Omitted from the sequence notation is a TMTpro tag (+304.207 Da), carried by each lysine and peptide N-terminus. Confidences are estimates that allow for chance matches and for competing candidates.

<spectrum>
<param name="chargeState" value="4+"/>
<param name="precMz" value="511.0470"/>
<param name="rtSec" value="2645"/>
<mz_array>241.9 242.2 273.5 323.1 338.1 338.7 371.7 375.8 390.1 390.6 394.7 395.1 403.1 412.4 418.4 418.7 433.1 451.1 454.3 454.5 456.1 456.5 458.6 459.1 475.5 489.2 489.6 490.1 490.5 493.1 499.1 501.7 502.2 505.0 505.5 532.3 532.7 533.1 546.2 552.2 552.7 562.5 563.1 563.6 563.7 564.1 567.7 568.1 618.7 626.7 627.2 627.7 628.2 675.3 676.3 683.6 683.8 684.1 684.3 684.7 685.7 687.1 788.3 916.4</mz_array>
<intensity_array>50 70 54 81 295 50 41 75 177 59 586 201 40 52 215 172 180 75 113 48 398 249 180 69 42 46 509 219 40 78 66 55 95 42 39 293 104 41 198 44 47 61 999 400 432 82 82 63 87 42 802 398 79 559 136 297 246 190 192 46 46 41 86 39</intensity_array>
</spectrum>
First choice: QIEIQFAQGDRK
Match confidence: high
Other possibilities: none close
Mods: only the fixed ones | Explained intensity: 51% | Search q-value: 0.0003 | Residues whose order the peaks leave open: G9-R11
Peak annotations:
mz,ion
451.1,y1 +K
390.1,y4 2+ +GDR
454.3,y5 2+ +Q
489.6,y6 2+ +A
563.1,y7 2+ +F
627.2,y8 2+ +Q
418.7,y8 3+
683.6,y9 2+ +I
456.5,y9 3+
433.1,b1 +Q
546.2,b2 +I
675.3,b3 +E
788.3,b4 +I
394.7,b4 2+
916.4,b5 +Q
532.3,b6 2+ +F
567.7,b7 2+ +A
676.3,b3 13C

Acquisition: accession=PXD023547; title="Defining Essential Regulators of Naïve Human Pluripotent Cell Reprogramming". The origin of the sample is Homo sapiens. Experimental condition: material: pluripotent stem cell chromatin; extract: anti-PCGF3+5 chromatin immunoprecipitation (RIME). Peptides were produced with trypsin as the protease. The mass spectrometer used was Orbitrap Fusion Lumos, with CID as the fragmentation method. Fragment masses are of low resolution, good to about 0.5 m/z.